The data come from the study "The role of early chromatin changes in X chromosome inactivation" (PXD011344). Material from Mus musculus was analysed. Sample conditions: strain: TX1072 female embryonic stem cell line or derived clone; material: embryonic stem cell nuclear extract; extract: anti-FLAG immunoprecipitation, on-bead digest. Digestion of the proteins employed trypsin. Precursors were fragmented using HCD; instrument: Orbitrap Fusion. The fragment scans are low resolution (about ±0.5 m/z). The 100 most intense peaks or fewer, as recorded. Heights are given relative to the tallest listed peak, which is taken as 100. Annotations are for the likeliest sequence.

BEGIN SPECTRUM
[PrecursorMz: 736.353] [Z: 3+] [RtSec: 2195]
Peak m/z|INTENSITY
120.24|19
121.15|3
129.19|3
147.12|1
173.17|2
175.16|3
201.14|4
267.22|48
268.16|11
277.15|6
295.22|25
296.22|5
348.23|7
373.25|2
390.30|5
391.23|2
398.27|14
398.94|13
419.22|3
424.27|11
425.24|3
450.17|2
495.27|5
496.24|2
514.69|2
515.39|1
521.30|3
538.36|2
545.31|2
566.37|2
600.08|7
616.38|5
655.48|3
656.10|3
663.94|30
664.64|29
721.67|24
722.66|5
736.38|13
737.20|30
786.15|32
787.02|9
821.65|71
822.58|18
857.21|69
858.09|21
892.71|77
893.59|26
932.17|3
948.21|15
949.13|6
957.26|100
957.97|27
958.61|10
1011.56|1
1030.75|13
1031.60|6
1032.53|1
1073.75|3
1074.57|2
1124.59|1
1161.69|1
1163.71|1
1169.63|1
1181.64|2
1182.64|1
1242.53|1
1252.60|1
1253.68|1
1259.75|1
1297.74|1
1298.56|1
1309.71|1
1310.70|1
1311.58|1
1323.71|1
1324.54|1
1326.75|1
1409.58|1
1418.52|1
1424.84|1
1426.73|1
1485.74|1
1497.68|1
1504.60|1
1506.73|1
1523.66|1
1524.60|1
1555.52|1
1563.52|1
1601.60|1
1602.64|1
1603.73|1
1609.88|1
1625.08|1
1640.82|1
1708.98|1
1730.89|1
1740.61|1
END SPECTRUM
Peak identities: 957.26: y19^2, 892.71: y18^2, 821.65: y16^2, 857.21: y17^2, 267.22: a2, 786.15: y15^2, 663.94: y13^2, 295.22: b2, 721.67: y14^2, 120.24: Imm-F, 948.21: y19-H2O^2, 1030.75: y20^2, 424.27: b3, 600.08: y11^2, 277.15: b2-H2O, 495.27: b4, 616.38: y6, 390.30: y4, 425.24: b3 isotope, 175.16: y1, 538.36: a5, 566.37: b5, 514.69: y9^2
Peptide candidates: {"FFEAAAEDGAGLQRQPETGGR": "confident, 99%"}
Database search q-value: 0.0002 | Precursor neutral mass: 2206.037 Da